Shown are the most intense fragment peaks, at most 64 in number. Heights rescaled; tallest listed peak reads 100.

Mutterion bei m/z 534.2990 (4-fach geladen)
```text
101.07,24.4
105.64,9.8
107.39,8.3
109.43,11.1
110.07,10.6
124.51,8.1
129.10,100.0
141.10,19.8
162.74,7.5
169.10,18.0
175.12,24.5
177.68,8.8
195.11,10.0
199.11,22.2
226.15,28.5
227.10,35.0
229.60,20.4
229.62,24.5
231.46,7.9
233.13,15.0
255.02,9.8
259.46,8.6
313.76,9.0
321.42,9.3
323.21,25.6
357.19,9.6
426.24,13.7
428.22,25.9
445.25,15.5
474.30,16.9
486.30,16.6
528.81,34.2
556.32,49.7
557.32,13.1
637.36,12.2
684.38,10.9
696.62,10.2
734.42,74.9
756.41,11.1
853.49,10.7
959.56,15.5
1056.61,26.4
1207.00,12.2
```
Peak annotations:
175.12	y1 +R
474.30	y4 +SLV
637.36	y5 +Y
734.42	y6 +P
959.56	y8 +PK
1056.61	y9 +P
528.81	y9 2+
445.25	y16 4+
357.19	b3 +ARE
428.22	b4 +A
556.32	b5 +K
684.38	b6 +Q
323.21	internal PPK
101.07	Imm-Q
557.32	b5 13C
Peptide matches:
1. AREAKQPAPEPPKPYSLVR, confident, 99%
PTMs: none
Chemical formula: C96H156N28O27
Mass error: -1.2 ppm
Matched intensity: 44%
Backbone bonds with an ion: 10 of 18
Protein: Serine/arginine repetitive matrix protein 2 (SRRM2, Q9UQ35)
Position in protein: 157-175
Protein's organism: Homo sapiens
Residues the ladder does not order: A1-E3, P7-E10, P12-K13, S16-V18

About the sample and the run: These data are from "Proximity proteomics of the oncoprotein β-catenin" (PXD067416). Taxon: Homo sapiens. The sample: strain: HEK293T; material: cells, streptavidin pull-down of biotinylated proteins; treatment: biotin; dose: 500 µM biotin; time: 0.5 h biotin labelling; medium: DMEM with 10% fetal bovine serum. Proteins were cut into peptides with trypsin. Precursors were fragmented using HCD; instrument: LTQ Orbitrap Velos.